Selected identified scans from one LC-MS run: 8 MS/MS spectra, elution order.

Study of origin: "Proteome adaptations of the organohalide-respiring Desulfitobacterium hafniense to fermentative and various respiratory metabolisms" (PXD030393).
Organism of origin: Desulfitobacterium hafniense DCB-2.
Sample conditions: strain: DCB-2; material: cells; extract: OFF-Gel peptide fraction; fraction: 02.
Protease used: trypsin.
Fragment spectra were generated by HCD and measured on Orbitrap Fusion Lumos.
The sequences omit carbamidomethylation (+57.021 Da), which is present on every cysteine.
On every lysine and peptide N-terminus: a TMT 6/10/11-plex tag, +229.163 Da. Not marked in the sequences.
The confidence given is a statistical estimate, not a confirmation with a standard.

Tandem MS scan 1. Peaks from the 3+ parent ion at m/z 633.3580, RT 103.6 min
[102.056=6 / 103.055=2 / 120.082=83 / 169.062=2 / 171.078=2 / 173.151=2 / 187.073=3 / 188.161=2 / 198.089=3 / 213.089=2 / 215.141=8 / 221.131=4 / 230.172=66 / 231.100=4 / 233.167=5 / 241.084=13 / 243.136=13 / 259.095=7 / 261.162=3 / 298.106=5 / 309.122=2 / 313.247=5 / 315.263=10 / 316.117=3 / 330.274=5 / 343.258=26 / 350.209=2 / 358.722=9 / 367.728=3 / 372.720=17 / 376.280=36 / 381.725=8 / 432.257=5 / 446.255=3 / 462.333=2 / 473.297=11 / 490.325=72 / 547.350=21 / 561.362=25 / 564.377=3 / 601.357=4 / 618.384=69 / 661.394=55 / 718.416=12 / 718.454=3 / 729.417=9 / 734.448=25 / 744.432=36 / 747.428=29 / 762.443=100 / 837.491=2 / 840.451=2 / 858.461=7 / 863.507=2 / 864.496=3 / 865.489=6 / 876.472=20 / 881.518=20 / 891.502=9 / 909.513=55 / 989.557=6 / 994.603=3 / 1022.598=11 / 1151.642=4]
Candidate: IFGNTFLEEGANK
Confidence: very strong
Not ruled out: n/a
Elemental formula: C81[13C]8H138N18[15N]2O25; Monoisotopic mass: 1897.0351 Da; Protein: CRISPR-associated protein TM1801 (Dhaf_2185, B8FSK8)
Peak identities: 376.280 y1, 561.362 y3, 618.384 y4, 747.428 y5, 876.472 y6, 989.557 y7, 343.258 b1, 490.325 b2, 547.350 b3, 661.394 b4, 762.443 b5, 909.513 b6, 1022.598 b7, 1151.642 b8, 473.297 y2-17, 601.357 y4-17, 729.417 y5-18, 858.461 y6-18, 744.432 b5-18, 891.502 b6-18, 315.263 a1, 462.333 a2, 734.448 a5, 881.518 a6, 994.603 a7, 169.062 int EG-18, 187.073 int EG, 215.141 int LE-28, 231.100 int EE-28, 233.167 int FL-28, 241.084 int EE-18, 243.136 int LE, 259.095 int EE, 261.162 int FL, 298.106 int EEG-18, 316.117 int EEG, 102.056 imm E, 120.082 imm F, 230.172 cleaved tag

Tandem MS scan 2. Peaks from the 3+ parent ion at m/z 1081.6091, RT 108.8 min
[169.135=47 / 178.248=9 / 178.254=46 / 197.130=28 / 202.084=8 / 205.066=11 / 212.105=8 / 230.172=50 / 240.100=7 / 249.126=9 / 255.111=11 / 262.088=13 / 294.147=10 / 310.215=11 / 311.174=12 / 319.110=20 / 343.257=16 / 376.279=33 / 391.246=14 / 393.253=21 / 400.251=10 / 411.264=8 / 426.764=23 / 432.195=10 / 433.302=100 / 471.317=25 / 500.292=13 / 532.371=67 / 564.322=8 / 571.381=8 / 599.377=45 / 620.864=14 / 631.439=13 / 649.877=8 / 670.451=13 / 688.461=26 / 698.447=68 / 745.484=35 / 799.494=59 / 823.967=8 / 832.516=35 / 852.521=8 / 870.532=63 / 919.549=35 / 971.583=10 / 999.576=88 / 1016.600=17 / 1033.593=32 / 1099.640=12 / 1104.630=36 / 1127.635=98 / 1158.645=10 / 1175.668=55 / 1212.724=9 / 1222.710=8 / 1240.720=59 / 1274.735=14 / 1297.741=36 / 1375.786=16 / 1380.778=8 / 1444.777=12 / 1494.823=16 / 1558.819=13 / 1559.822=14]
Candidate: LQQVTAEQLGM(+15.99)NPVLTVAANSSGGVVGK
Confidence: very strong
Not ruled out: n/a
Elemental formula: C134[13C]8H242N36[15N]2O45S; Monoisotopic mass: 3241.7746 Da; Protein: L-lactate permease (Dhaf_3406, B8FPJ2)
Peak identities: 376.279 y1, 433.302 y2, 532.371 y3, 631.439 y4, 688.461 y5, 745.484 y6, 832.516 y7, 919.549 y8, 1033.593 y9, 1104.630 y10, 1175.668 y11, 1274.735 y12, 1375.786 y13, 343.257 b1, 471.317 b2, 599.377 b3, 698.447 b4, 799.494 b5, 870.532 b6, 999.576 b7, 1127.635 b8, 1240.720 b9, 1297.741 b10, 1444.777 b11, 1558.819 b12, 1158.645 y11-17, 852.521 b6-18, 1222.710 b9-18, 1380.778 b11-64, 1494.823 b12-64, 571.381 a3, 670.451 a4, 971.583 a7, 1099.640 a8, 1212.724 a9, 169.135 int PV-28, 197.130 int PV, 202.084 int NS, 205.066 int GM(+15.99), 212.105 int NP, 262.088 int M(+15.99)N, 310.215 int PVL, 311.174 int NPV, 319.110 int GM(+15.99)N, 411.264 int PVLT, 432.195 int LGM(+15.99)N, 230.172 cleaved tag, 1559.822 b12 isotope

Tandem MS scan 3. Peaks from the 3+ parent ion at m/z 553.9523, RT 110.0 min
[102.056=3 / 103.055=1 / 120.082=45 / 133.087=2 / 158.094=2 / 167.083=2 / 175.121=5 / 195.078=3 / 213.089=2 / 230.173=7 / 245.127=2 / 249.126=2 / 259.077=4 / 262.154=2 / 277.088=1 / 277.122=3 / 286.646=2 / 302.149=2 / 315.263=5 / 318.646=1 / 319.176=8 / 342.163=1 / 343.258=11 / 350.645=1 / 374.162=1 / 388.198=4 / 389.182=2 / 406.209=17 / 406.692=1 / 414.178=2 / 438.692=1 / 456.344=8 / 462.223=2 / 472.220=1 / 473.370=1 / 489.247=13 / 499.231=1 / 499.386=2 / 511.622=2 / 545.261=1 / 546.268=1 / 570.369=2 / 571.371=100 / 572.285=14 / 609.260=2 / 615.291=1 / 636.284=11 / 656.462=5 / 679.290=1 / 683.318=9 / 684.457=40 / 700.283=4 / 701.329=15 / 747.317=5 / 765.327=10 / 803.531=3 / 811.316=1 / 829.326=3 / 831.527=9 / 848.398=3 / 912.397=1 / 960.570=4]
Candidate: ILDLFEM(+15.99)M(+15.99)SGSR
Confidence: very strong
Not ruled out: n/a
Elemental formula: C68[13C]4H119N16[15N]O23S2; Monoisotopic mass: 1658.8211 Da; Protein: NADH-quinone oxidoreductase subunit D (nuoD, Q24UB8)
Peak identities: 175.121 y1, 262.154 y2, 319.176 y3, 406.209 y4, 700.283 y6, 350.645 y6^2+, 829.326 y7, 343.258 b1, 456.344 b2, 571.371 b3, 684.457 b4, 831.527 b5, 960.570 b6, 158.094 y1-17, 245.127 y2-17, 302.149 y3-17, 388.198 y4-18, 389.182 y4-17, 489.247 y5-64, 636.284 y6-64, 318.646 y6-64^2+, 765.327 y7-64, 811.316 y7-18, 912.397 y8-64, 315.263 a1, 656.462 a4, 803.531 a5, 249.126 int FE-28, 259.077 int EM(+15.99)-18, 277.088 int EM(+15.99), 277.122 int FE, 102.056 imm E, 120.082 imm F, 230.173 cleaved tag

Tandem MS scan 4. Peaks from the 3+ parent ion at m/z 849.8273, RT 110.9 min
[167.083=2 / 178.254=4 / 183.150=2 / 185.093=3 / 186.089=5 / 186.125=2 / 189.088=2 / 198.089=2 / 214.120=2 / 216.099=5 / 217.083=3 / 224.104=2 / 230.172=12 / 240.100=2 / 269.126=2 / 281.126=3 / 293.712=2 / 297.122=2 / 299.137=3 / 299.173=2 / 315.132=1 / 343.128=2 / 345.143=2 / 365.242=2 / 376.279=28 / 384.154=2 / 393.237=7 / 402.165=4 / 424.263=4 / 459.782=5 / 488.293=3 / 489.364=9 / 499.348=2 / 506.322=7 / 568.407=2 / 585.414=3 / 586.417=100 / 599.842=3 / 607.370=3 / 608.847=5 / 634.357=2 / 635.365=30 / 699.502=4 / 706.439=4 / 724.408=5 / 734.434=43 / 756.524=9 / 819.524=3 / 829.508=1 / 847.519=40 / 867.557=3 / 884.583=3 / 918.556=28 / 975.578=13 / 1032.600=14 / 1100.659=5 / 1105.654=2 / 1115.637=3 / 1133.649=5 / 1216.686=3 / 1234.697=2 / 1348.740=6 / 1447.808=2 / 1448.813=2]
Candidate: YLEVLAGGTTNVSEQGIPLK
Confidence: very strong
Not ruled out: n/a
Elemental formula: C109[13C]8H193N25[15N]2O35; Monoisotopic mass: 2546.4361 Da; Protein: HTH OST-type domain-containing protein (Dhaf_2652, B8FW66)
Peak identities: 376.279 y1, 489.364 y2, 586.417 y3, 293.712 y3^2+, 699.502 y4, 756.524 y5, 884.583 y6, 1100.659 y8, 393.237 b1, 506.322 b2, 635.365 b3, 734.434 b4, 847.519 b5, 918.556 b6, 975.578 b7, 1032.600 b8, 1133.649 b9, 1234.697 b10, 1348.740 b11, 1447.808 b12, 568.407 y3-18, 867.557 y6-17, 829.508 b5-18, 1115.637 b9-18, 1216.686 b10-18, 365.242 a1, 607.370 a3, 706.439 a4, 819.524 a5, 1105.654 a9, 186.089 int QG, 186.125 int NV-28, 189.088 int SE-28, 198.089 int TN-18, 214.120 int NV, 216.099 int TN, 217.083 int SE, 297.122 int EQG-18, 299.173 int QGI, 315.132 int EQG, 345.143 int SEQ, 402.165 int SEQG, 230.172 cleaved tag, 1448.813 b12 isotope

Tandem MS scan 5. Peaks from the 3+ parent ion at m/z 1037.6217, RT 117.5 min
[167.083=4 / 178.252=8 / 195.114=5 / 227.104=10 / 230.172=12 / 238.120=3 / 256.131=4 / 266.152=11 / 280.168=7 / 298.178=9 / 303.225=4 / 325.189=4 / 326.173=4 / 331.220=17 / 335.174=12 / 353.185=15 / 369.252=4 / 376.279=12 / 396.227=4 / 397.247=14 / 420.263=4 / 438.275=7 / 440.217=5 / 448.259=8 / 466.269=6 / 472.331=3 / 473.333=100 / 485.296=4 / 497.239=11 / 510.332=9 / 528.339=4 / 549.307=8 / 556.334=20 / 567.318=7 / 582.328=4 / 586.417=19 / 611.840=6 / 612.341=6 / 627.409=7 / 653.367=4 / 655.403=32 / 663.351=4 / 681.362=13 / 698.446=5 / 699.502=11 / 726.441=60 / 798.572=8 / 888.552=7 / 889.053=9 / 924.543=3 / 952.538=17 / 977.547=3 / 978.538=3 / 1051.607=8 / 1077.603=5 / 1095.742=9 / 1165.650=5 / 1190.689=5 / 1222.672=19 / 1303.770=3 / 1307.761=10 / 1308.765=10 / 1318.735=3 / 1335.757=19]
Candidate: TPGAVAPEVNGLPPASITNPSLVIIPK
Confidence: very strong
Not ruled out: n/a
Elemental formula: C137[13C]8H242N32[15N]2O40; Monoisotopic mass: 3109.8157 Da; Protein: 4Fe-4S ferredoxin iron-sulfur binding domain protein (Dhaf_3360, B8G2M8)
Peak identities: 376.279 y1, 473.333 y2, 586.417 y3, 699.502 y4, 798.572 y5, 1095.742 y8, 888.552 y15^2+, 331.220 b1, 485.296 b3, 556.334 b4, 655.403 b5, 726.441 b6, 952.538 b8, 1051.607 b9, 1165.650 b10, 1222.672 b11, 1335.757 b12, 1318.735 b12-17, 303.225 a1, 528.339 a4, 627.409 a5, 698.446 a6, 924.543 a8, 1307.761 a12, 195.114 int PP, 227.104 int PE, 238.120 int PAS-18, 256.131 int PAS, 266.152 int PPA, 280.168 int PSL-18, 298.178 int PSL, 325.189 int PGAV, 326.173 int PEV, 353.185 int PPAS, 396.227 int PGAVA, 397.247 int PSLV, 440.217 int PEVN, 466.269 int PPASI, 497.239 int PEVNG, 510.332 int PSLVI, 567.318 int PPASIT, 230.172 cleaved tag, 889.053 y15^2+ isotope, 1308.765 a12 isotope

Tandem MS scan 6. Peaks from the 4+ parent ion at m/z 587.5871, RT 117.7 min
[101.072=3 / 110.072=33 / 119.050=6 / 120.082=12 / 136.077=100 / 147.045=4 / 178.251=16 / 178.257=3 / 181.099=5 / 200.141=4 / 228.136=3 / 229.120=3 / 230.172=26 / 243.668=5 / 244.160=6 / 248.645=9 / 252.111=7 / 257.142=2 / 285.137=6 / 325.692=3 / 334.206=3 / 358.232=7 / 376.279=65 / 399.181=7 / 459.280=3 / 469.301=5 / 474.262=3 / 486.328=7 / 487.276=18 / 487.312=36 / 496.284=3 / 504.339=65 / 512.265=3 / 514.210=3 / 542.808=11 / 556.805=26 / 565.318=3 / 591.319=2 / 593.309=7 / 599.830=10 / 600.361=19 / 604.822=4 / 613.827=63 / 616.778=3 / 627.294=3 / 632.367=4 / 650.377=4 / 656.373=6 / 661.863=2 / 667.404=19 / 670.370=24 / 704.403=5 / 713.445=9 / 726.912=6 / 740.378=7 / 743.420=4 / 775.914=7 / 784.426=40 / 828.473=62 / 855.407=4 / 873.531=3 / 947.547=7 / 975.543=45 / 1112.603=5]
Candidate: QELIDFHNLLDIYQK
Confidence: very strong
Not ruled out: n/a
Elemental formula: C103[13C]8H173N23[15N]2O30; Monoisotopic mass: 2346.2989 Da; Protein: Citrate synthase (Dhaf_0903, B8FY79)
Peak identities: 376.279 y1, 504.339 y2, 667.404 y3, 334.206 y3^2+, 358.232 b1, 487.276 b2, 600.361 b3, 713.445 b4, 828.473 b5, 975.543 b6, 1112.603 b7, 556.805 b7^2+, 613.827 b8^2+, 670.370 b9^2+, 726.912 b10^2+, 784.426 b11^2+, 486.328 y2-18, 487.312 y2-17, 244.160 y2-17^2+, 650.377 y3-17, 325.692 y3-17^2+, 604.822 b8-18^2+, 661.863 b9-17^2+, 775.914 b11-17^2+, 459.280 a2, 947.547 a6, 200.141 int NL-28, 228.136 int NL, 229.120 int ID, 252.111 int HN, 257.142 int FH-28, 285.137 int FH, 399.181 int FHN, 512.265 int FHNL, 514.210 int DFHN, 101.072 imm Q, 110.072 imm H, 120.082 imm F, 136.077 imm Y, 230.172 cleaved tag

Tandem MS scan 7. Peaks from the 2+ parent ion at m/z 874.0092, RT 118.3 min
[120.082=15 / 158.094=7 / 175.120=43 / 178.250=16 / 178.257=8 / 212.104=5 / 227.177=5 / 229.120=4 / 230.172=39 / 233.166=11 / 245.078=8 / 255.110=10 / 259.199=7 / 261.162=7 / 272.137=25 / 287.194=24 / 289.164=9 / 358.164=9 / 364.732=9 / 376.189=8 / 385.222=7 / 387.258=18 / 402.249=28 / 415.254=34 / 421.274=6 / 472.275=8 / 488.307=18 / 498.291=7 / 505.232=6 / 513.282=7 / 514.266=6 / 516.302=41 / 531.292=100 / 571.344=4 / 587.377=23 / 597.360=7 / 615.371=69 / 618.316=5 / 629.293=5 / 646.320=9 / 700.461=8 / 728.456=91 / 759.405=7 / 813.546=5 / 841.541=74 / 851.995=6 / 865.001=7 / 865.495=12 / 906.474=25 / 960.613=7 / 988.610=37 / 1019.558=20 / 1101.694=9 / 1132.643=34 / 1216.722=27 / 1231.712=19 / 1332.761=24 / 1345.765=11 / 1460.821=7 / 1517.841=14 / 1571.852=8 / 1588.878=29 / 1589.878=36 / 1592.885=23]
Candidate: GQTVLLFIDEINR
Confidence: very strong
Not ruled out: n/a
Elemental formula: C76[13C]4H132N19[15N]O23; Monoisotopic mass: 1745.9879 Da; Protein: AAA ATPase (Dhaf_2042, B8FRU1)
Peak identities: 175.120 y1, 289.164 y2, 402.249 y3, 531.292 y4, 646.320 y5, 759.405 y6, 906.474 y7, 1019.558 y8, 1132.643 y9, 1231.712 y10, 1332.761 y11, 1460.821 y12, 287.194 b1, 415.254 b2, 516.302 b3, 615.371 b4, 728.456 b5, 841.541 b6, 988.610 b7, 1101.694 b8, 1216.722 b9, 1345.765 b10, 158.094 y1-17, 272.137 y2-17, 385.222 y3-17, 513.282 y4-18, 514.266 y4-17, 629.293 y5-17, 498.291 b3-18, 597.360 b4-18, 259.199 a1, 387.258 a2, 488.307 a3, 587.377 a4, 700.461 a5, 813.546 a6, 960.613 a7, 865.001 parent-18^2+, 865.495 parent-17^2+, 227.177 int LL, 229.120 int ID, 233.166 int LF-28, 245.078 int DE, 261.162 int LF, 358.164 int IDE, 376.189 int FID, 505.232 int FIDE, 120.082 imm F, 230.172 cleaved tag

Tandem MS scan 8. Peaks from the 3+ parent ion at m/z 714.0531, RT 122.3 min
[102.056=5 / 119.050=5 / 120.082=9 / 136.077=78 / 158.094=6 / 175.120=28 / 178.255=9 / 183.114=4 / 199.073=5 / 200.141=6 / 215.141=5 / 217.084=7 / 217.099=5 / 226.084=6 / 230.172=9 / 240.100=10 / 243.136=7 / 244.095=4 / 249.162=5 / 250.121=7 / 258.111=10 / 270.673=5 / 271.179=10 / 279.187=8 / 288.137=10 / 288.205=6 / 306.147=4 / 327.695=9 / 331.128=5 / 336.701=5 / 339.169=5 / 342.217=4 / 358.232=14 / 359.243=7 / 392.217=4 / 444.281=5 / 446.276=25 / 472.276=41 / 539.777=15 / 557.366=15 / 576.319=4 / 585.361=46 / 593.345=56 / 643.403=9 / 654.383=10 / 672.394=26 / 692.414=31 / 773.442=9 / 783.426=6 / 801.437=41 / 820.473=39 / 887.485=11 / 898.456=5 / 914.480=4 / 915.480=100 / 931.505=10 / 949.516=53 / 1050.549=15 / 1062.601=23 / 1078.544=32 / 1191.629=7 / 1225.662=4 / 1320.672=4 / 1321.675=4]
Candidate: QNISENYLEQVFSALR
Confidence: very strong
Not ruled out: n/a
Elemental formula: C92[13C]4H151N24[15N]O30; Monoisotopic mass: 2139.1163 Da; Protein: Transcriptional regulator, BadM/Rrf2 family (Dhaf_1145, B8G0Y9)
Peak identities: 175.120 y1, 288.205 y2, 359.243 y3, 446.276 y4, 593.345 y5, 692.414 y6, 820.473 y7, 949.516 y8, 1062.601 y9, 1225.662 y10, 358.232 b1, 472.276 b2, 585.361 b3, 672.394 b4, 801.437 b5, 915.480 b6, 1078.544 b7, 1191.629 b8, 1320.672 b9, 158.094 y1-17, 271.179 y2-17, 342.217 y3-17, 576.319 y5-17, 931.505 y8-18, 654.383 b4-18, 783.426 b5-18, 898.456 b6-17, 444.281 a2, 557.366 a3, 773.442 a5, 887.485 a6, 1050.549 a7, 199.073 int SE-18, 215.141 int LE-28, 217.084 int SE, 226.084 int EN-18, 240.100 int EQ-18, 243.136 int LE, 244.095 int EN, 258.111 int EQ, 288.137 int FSA-18, 306.147 int FSA, 331.128 int SEN, 102.056 imm E, 120.082 imm F, 136.077 imm Y, 230.172 cleaved tag, 1321.675 b9 isotope